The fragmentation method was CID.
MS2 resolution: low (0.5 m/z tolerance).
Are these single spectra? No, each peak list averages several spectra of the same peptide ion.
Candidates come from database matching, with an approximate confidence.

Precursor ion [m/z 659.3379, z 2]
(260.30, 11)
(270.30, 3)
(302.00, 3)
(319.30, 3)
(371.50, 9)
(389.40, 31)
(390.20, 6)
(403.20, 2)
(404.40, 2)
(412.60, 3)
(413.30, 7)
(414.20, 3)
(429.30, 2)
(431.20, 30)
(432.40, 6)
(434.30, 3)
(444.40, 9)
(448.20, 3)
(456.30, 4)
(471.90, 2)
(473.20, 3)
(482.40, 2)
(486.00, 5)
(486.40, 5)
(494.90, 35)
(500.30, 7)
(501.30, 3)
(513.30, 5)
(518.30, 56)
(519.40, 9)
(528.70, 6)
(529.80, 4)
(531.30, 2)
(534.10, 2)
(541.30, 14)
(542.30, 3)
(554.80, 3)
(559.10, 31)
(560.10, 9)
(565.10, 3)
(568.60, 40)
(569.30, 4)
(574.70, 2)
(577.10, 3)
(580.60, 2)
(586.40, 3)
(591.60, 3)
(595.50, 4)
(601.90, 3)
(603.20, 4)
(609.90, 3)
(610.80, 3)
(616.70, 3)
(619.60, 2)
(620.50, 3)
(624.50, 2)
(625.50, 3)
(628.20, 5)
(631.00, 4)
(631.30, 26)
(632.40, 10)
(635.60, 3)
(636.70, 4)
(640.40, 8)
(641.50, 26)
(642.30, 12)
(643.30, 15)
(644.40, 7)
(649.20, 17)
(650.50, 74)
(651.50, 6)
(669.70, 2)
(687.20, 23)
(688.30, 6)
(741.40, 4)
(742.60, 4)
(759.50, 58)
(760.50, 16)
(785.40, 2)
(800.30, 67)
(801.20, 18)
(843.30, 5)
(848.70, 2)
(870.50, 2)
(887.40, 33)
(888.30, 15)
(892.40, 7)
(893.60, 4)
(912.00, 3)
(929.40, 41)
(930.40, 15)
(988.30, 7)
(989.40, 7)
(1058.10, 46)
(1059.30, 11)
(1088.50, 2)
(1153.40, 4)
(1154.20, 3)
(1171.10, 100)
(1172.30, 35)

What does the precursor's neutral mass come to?
1316.661 Da, calculated as (m/z − 1.00728) × 2.

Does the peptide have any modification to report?
Yes. Present: cyclisation to pyroglutamate on Q1.

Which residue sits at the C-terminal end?
Lysine, K.

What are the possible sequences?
{"Q[Gln->pyro-Glu]AFTQQIEELK": "high"}

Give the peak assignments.
* 260.30 = y2 +LK
* 389.40 = y3 +E
* 518.30 = y4 +E
* 631.30 = y5 +I
* 759.50 = y6 +Q
* 887.40 = y7 +Q
* 444.40 = y7²⁺
* 494.90 = y8²⁺ +T
* 568.60 = y9²⁺ +F
* 431.20 = b4
* 559.10 = b5 +Q
* 687.20 = b6 +Q
* 800.30 = b7 +I
* 929.40 = b8 +E
* 500.30 = y4-H2O
* 741.40 = y6-H2O
* 541.30 = b5-H2O
* 1153.40 = b10-H2O
* 302.00 = a3
* 403.20 = a4
* 650.50 = precursor-H2O²⁺
* 390.20 = y3 iso1
* 432.40 = b4 iso1
* 519.40 = y4 iso1
* 560.10 = b5 iso1
* 632.40 = y5 iso1
* 688.30 = b6 iso1
* 760.50 = y6 iso1
* 801.20 = b7 iso1
* 888.30 = y7 iso1
* 930.40 = b8 iso1

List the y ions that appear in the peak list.
y2, y3, y4, y5, y6, y7, y8 and y9.

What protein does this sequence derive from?
Myosin-3 (Myh3, P12847), residues 1307 to 1317; the same sequence is also encoded elsewhere (other genes: 1).

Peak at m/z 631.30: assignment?
m/z 631.30 = y5; the last 5 residues (IEELK), charge 1+.